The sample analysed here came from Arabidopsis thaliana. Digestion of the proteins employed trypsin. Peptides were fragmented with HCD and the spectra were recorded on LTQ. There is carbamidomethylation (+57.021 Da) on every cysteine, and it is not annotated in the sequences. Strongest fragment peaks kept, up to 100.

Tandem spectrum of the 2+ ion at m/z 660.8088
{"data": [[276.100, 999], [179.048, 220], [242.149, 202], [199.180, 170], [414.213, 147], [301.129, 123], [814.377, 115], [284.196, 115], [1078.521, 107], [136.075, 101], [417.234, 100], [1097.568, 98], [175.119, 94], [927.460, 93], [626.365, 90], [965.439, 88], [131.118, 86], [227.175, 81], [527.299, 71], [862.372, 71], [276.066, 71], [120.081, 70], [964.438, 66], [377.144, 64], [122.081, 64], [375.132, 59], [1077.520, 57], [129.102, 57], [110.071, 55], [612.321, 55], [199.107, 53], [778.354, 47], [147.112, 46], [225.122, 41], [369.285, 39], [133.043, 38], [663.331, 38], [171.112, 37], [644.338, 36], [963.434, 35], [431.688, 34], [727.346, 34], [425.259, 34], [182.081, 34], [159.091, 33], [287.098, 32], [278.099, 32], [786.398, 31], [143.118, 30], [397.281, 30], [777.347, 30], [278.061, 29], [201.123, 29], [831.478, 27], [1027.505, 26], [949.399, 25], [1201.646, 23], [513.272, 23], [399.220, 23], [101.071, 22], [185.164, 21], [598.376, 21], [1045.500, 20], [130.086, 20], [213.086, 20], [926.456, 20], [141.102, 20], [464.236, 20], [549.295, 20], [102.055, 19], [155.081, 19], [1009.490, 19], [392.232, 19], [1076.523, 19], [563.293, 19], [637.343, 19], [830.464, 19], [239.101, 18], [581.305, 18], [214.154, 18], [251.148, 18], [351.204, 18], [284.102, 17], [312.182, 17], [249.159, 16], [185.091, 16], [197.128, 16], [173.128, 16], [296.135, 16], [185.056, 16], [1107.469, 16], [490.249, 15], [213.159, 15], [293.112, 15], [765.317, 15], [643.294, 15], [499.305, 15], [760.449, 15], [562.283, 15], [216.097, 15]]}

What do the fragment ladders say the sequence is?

The uncharged mass of the precursor at m/z 660.8088 (2+) is 1319.603 Da.

Here is the y series, read from the C-terminus and starting from water plus a proton (19.018):
y1 179.048: +160.030 = C(+57.02)
y2 276.100: +97.052 = P
y3 377.144: +101.044 = T
Remaining mass between the last y ion and MH+: 943.47 = an unassigned stretch

b fragments, read from the N-terminus, starting with one proton (1.007):
b2 301.129: +300.122 = a gap that could be H + Y, or N + W
b3 414.213: +113.084 = L/I
b4 527.299: +113.086 = L/I
b5 626.365: +99.066 = V
b6 786.398: +160.033 = C(+57.02)

The complement of y 377.144 lies 158.08 from b 786.398: a gap that could be A + S, or G + T

From these steps alone: <300.122>LLVC<158.08>TPC. Leu and Ile weigh the same, so both are written L.

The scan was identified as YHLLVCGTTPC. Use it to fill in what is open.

YH weighs 300.122, for the gap of 300.122.
GT weighs 158.069, for the gap of 158.08.
The peptide's calculated mass is 1319.600 Da.

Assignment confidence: 99%
Fragment ions:
- 179.048: y1
- 276.100: y2
- 377.144: y3
- 301.129: b2
- 414.213: b3
- 527.299: b4
- 626.365: b5
- 786.398: b6
- 926.456: b8-H2O
- 1027.505: b9-H2O
- 499.305: a4
- 110.071: imm. H
- 133.043: imm. C(cam)
- 136.075: imm. Y